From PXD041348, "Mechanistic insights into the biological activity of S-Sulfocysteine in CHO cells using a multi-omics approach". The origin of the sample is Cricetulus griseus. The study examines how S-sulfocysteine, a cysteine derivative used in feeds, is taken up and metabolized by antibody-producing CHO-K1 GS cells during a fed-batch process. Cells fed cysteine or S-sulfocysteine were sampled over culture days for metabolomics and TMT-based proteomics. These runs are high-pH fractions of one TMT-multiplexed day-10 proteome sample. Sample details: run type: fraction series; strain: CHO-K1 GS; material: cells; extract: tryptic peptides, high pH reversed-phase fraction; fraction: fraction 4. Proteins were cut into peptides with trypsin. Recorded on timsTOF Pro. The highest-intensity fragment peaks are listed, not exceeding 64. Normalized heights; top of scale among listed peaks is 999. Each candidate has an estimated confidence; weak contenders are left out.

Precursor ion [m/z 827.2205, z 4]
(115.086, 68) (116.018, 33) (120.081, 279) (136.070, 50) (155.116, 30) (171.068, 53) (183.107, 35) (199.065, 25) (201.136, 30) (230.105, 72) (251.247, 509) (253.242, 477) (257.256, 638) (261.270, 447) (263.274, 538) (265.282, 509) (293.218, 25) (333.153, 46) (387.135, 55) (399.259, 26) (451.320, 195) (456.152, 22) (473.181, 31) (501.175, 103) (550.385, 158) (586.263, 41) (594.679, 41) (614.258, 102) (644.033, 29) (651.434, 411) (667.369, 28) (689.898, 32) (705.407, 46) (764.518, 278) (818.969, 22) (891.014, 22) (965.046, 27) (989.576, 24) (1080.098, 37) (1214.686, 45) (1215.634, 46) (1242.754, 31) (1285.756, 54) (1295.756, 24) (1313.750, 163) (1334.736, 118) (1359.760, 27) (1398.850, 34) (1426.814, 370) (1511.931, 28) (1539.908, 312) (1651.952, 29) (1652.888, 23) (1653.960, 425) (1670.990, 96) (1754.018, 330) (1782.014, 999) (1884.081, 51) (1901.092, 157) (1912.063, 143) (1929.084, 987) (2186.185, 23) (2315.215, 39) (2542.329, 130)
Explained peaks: 451.320 = y1+ +K(tmtpro), 550.385 = y2+ +V, 651.434 = y3+ +T, 764.518 = y4+ +L, 1652.888 = y11+, 989.576 = b6+, 1214.686 = b8+ +PQ, 1313.750 = b9+ +V, 1426.814 = b10+ +L, 1539.908 = b11+ +L, 1653.960 = b12+ +N, 1782.014 = b13+ +Q, 1929.084 = b14+ +F, 965.046 = b14++, 2186.185 = b16+ +PC(cam), 2315.215 = b17+ +E, 2542.329 = b19+ +NL, 1359.760 = y9-H2O+, 1295.756 = b9-H2O+, 705.407 = b10-NH3++, 818.969 = b12-NH3++, 1912.063 = b14-NH3+, 1285.756 = a9+, 1754.018 = a13+, 1901.092 = a14+, 387.135 = int. PC(cam)E, 501.175 = int. PC(cam)EN, 614.258 = int. PC(cam)ENL, 120.081 = imm F
Interpretation: (tmtpro)-ALSQERPQVLLNQFPC(cam)ENLLTVK(tmtpro)
Confidence in the match: high, 98%
PTMs: a TMTpro tag on the N-terminus, carbamidomethylation on C16 and a TMTpro tag on K23 | Monoisotopic mass: 3304.8463 Da | Precursor mass error: +2.0 ppm | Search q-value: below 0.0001 | From protein: Tubulin tyrosine ligase-like family, member 12 (Ttll12, G3HXU0) | Protein positions: 357-379 | Organism: Cricetulus griseus | Measured neutral mass: 3304.853 Da